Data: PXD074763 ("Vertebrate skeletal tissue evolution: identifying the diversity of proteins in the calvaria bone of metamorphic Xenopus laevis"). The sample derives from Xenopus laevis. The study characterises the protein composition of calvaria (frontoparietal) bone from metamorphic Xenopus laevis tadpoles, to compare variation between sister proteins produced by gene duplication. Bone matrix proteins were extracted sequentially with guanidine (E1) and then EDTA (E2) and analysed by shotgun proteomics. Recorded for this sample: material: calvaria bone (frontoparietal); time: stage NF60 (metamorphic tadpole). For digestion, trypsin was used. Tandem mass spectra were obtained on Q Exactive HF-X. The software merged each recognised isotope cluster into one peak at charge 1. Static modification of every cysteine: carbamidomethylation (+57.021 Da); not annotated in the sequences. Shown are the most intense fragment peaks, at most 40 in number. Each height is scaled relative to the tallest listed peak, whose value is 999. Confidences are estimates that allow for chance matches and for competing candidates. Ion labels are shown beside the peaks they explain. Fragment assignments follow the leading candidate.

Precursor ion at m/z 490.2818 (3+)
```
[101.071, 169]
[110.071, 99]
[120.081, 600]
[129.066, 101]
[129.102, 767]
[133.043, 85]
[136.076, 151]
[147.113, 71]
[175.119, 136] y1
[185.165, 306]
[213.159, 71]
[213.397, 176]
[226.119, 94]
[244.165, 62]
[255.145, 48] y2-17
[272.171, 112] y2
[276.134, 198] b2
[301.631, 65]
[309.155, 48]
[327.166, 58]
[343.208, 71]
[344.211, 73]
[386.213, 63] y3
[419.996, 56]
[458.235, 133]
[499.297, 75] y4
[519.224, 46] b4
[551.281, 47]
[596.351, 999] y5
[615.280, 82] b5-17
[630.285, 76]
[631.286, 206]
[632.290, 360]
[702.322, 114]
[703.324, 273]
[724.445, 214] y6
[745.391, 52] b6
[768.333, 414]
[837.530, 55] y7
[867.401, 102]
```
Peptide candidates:
* KM[Oxidation]ENIIKPINPR, probability 99%
Modifications: oxidation on M2; Monoisotopic mass: 1467.8232 Da; Mass error: +0.3 ppm; Share of listed intensity explained: 30%; Bonds covered: 9 of 11; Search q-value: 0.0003; Species: Xenopus laevis; Observed mass: 1467.824 Da; Residues whose order the peaks leave open: K1-M2, E3-N4